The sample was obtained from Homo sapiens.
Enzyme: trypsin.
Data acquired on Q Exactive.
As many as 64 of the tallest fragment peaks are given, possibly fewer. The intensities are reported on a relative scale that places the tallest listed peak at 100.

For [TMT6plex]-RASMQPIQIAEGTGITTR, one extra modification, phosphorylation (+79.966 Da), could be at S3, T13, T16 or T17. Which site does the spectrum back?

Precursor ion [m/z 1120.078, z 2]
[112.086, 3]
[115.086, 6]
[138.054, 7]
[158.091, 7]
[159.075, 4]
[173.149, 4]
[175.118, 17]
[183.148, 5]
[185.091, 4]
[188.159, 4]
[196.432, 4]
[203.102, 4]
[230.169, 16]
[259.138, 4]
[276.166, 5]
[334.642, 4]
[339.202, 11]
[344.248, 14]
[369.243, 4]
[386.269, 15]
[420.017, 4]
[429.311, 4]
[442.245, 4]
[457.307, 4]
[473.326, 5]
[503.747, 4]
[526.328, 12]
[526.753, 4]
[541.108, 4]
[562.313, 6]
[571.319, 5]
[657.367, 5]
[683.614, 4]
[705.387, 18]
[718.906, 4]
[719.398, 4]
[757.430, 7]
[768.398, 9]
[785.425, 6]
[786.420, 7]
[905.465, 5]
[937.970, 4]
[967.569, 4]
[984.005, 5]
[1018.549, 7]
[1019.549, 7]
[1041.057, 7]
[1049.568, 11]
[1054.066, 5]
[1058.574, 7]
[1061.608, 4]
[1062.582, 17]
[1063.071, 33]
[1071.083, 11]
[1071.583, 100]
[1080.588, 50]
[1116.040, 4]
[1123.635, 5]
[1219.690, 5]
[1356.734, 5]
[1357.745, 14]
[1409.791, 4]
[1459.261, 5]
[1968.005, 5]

S3 is the modified position, so the peptide reads [TMT6plex]-RAS[Phospho]MQPIQIAEGTGITTR. The observation of y7 at 705.387, y10 at 1018.549 and y13 at 1356.734 is consistent with S3 and inconsistent with T13. Compatible with y7 at 705.387, y10 at 1018.549 and y13 at 1356.734: S3. Not compatible: T16. y2 at 276.166, y7 at 705.387 and y10 at 1018.549: consistent with S3, not with T17.

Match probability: 0.99
Marked peaks: imm. R-NH3 = 112.086; y1-NH3 = 158.091; y1 = 175.118; whole tag = 230.169; y2-NH3 = 259.138; y2 = 276.166; internal QPI = 339.202; b1 = 386.269; a2 = 429.311; b2 = 457.307; b3-H3PO4 = 526.328; b4-H3PO4 = 657.367; y7 = 705.387; b5-H3PO4 = 785.425; y9 = 905.465; y10 = 1018.549; y10 isotope = 1019.549; p-H3PO4^2 = 1071.083; y13 = 1356.734